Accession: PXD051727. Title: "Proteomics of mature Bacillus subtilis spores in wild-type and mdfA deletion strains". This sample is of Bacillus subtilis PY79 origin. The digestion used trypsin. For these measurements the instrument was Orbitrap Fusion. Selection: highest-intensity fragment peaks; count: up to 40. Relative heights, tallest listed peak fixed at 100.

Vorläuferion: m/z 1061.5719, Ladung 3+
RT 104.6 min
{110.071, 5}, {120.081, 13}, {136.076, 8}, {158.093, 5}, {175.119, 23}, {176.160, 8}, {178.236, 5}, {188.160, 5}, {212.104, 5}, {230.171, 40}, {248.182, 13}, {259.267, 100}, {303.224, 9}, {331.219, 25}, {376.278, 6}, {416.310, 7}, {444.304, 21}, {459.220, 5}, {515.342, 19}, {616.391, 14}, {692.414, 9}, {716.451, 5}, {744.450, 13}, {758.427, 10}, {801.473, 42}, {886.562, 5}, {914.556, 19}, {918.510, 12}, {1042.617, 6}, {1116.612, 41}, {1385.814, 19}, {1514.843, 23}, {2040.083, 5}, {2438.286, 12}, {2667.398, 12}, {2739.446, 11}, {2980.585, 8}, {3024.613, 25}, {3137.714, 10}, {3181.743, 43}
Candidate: (tmt)-TLATQGIQTYVFDELRPTPELSFAVR picked at isotope +1
Est. probability: 85%
Could also be: nothing close
Modified residues: a TMT 6/10/11-plex tag on the N-terminus; Molecular formula: C142[13C]4H230N35[15N]O43; Calculated monoisotopic mass: 3180.7022 Da; Explained intensity: 64%; From protein: Phosphoglucomutase (pgcA, P18159); Location: 108-133; Organism: Bacillus subtilis; Residues whose order the peaks leave open: T9-D13, E14-R16, P17-T18, P19-E20, L21-V25
Annotated peaks:
120.081 → immonium F
136.076 → immonium Y
158.093 → y1-17
175.119 → y1
230.171 → intact tag
303.224 → a1
331.219 → b1
416.310 → a2
444.304 → b2
515.342 → b3
616.391 → b4
692.414 → y6
716.451 → a5
744.450 → b5
801.473 → b6
886.562 → a7
914.556 → b7
918.510 → y8
1042.617 → b8
1116.612 → y10
1514.843 → y13
2438.286 → y21
2667.398 → y23
3181.743 → precursor